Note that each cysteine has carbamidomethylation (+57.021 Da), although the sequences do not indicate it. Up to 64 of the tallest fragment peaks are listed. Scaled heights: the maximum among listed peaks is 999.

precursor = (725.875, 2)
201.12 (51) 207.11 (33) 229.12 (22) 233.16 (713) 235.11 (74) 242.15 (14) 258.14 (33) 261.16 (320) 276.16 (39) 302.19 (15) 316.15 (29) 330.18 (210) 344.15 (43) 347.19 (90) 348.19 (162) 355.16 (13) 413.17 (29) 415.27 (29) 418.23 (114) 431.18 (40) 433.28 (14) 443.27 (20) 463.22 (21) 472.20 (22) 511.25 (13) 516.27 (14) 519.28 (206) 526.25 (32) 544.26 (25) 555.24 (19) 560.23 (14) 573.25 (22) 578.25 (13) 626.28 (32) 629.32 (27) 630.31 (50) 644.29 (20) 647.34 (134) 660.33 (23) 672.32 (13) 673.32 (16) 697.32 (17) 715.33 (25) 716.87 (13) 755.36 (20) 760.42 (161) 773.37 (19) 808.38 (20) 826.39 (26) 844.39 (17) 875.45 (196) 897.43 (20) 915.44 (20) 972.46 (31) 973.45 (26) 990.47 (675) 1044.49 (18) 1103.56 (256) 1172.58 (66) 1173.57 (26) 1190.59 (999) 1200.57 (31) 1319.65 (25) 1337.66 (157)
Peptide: IFSIDDLQTAAEK
Reliability: 0.99
Theoretical neutral mass: 1449.7351 Da | Backbone bonds with an ion: 11 of 12 | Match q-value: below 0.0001 | From protein: Succinate--CoA ligase [ADP-forming] subunit beta, mitochondrial (CTHT_0005390, G0RY46) | Location: 854-866 | Taxon: Chaetomium thermophilum | Order not fixed by the main ion series: E12-K13
Explained peaks:
internal SI	201.12
internal FS-28	207.11
internal ID	229.12
a2	233.16
internal FS	235.11
internal LQ	242.15
y2-18	258.14
b2	261.16
y2	276.16
internal SID	316.15
b3-18	330.18
internal IDD	344.15
y3	347.19
b3	348.19
y4	418.23
internal SIDD	431.18
b4-18	443.27
internal FSID	463.22
internal DDLQ	472.20
y5	519.28
y6-18	629.32
y6-17	630.31
y6	647.34
y12-18^2	660.33
b6-18	673.32
precursor-18^2	716.87
y7	760.42
y8	875.45
b8-17	915.44
y9-18	972.46
y9-17	973.45
y9	990.47
y10	1103.56
y11-18	1172.58
y11-17	1173.57
y11	1190.59
y12-18	1319.65
y12	1337.66

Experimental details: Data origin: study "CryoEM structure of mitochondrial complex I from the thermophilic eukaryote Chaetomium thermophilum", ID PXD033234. The sample under study is from Thermochaetoides thermophila. Conditions of this sample: material: purified mitochondrial complex I. The digesting enzyme was trypsin. Measured on Orbitrap Fusion Lumos (HCD).